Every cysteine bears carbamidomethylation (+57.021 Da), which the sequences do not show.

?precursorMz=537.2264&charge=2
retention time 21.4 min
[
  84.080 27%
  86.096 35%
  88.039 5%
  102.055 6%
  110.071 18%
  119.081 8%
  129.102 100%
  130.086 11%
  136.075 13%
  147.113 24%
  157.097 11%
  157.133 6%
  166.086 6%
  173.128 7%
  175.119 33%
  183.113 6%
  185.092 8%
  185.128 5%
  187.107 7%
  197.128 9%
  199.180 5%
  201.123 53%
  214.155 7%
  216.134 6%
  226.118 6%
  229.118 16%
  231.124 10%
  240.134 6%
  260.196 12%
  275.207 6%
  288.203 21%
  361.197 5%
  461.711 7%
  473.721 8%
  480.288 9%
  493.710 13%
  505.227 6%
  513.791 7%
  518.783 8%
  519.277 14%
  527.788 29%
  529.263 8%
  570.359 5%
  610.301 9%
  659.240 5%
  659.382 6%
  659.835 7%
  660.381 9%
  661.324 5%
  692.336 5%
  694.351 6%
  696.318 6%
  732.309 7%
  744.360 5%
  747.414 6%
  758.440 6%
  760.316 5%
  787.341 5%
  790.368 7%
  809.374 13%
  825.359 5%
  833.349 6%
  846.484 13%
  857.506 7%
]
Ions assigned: y1 = 175.119, y2 = 361.197, y5 = 760.316, y7(2+) = 493.710, b2 = 185.092, y5-64 = 696.318, y6-64 = 825.359, y7-64(2+) = 461.711, a2 = 157.097, precursor-64(2+) = 505.227, immonium D = 88.039, immonium E = 102.055, immonium H = 110.071
Peptide call: SPEDM[+15.9949]HWR
Conf.: fairly confident, 90%
Alternative assignments: none
Formula: C45H64N14O15S; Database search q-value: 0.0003; Observed mass: 1072.438 Da; Order taken from the database: D4-H6

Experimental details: Species of origin: Prevotella intermedia ATCC 25611 = DSM 20706. Experimental condition: strain: ATCC 25611; medium: brain-heart infusion and tryptic soy broth with hemin, vitamin K and cysteine; time: 24 h growth. Proteolysis was carried out with trypsin. MS used: Orbitrap Fusion Lumos.